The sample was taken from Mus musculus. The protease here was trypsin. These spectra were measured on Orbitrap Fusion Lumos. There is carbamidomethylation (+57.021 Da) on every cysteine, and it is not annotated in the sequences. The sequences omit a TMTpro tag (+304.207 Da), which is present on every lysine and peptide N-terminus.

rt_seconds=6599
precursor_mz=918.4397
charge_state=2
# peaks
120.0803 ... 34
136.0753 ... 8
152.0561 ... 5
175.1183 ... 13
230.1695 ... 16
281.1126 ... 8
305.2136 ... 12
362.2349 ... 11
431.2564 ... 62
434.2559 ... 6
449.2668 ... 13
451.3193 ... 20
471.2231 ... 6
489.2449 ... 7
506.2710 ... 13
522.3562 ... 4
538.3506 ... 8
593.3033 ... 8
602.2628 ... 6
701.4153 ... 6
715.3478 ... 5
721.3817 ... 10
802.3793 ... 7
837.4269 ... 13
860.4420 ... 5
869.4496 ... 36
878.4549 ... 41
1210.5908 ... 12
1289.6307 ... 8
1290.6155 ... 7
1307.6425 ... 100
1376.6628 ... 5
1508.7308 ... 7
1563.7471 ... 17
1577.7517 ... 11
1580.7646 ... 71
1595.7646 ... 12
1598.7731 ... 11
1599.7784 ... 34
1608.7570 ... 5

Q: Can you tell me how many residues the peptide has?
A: Number of residues: 13.

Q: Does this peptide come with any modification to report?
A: Yes; phosphorylation on S2.

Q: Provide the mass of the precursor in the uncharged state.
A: With 1.00728 as the proton mass, (m/z − 1.00728) × 2 = 1834.865 Da.

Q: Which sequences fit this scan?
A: GS(ph)PPFEMLSPSFR, 99%

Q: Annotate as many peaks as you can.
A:
120.0803 → imm F
175.1183 → y1
305.2136 → intact tag
362.2349 → b1
431.2564 → b2-H3PO4
471.2231 → PPFE internal
489.2449 → y4-NH3
506.2710 → y4
593.3033 → y5
602.2628 → PPFEM internal
715.3478 → PPFEML internal
837.4269 → y7
869.4496 → prec-H3PO4²⁺
1210.5908 → y10
1289.6307 → y11-H2O
1290.6155 → y11-NH3
1307.6425 → y11
1376.6628 → y12-H3PO4

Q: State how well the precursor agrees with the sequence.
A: The calculated m/z equals 918.4398; accordingly, the error equals -0.1 ppm.

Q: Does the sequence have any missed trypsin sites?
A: There are none.

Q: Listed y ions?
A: y1, y4, y5, y7, y10 and y11.